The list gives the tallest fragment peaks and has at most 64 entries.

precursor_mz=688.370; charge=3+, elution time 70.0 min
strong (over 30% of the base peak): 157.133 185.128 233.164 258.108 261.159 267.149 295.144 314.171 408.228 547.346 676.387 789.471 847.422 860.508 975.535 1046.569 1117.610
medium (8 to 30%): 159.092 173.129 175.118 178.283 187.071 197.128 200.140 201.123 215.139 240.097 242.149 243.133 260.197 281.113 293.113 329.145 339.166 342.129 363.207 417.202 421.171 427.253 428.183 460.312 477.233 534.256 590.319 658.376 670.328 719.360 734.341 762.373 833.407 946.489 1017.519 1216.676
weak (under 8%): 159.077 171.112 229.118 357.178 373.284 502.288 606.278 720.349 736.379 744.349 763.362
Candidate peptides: {"AIEIYEQVAADAIESSLLK": "near certain, 99%"}
Modifications: none; Formula: C92H151N21O32; Monoisotopic mass: 2062.0834 Da; Backbone bonds with an ion: 16 of 18; Precursor neutral mass: 2062.088 Da; Order not shown by the fragments: A1-I2, L18-K19
Annotated peaks: 260.197 y2; 373.284 y3; 460.312 y4; 547.346 y5; 676.387 y6; 789.471 y7; 860.508 y8; 975.535 y9; 1046.569 y10; 1117.610 y11; 1216.676 y12; 185.128 b2; 314.171 b3; 427.253 b4; 590.319 b5; 719.360 b6; 847.422 b7; 946.489 b8; 1017.519 b9; 658.376 y6-H2O; 157.133 a2; 159.077 int. AD-CO; 171.112 int. VA; 173.129 int. SL-CO; 187.071 int. AD; 201.123 int. SL; 215.139 int. IE-CO; 240.097 int. EQ-H2O; 242.149 int. VAA; 243.133 int. IE; 258.108 int. EQ; 293.113 int. YE; 329.145 int. AADA; 339.166 int. EQV-H2O; 357.178 int. EQV; 421.171 int. YEQ; 534.256 int. IYEQ

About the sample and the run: For digestion, trypsin was used. Recorded on Orbitrap Fusion Lumos.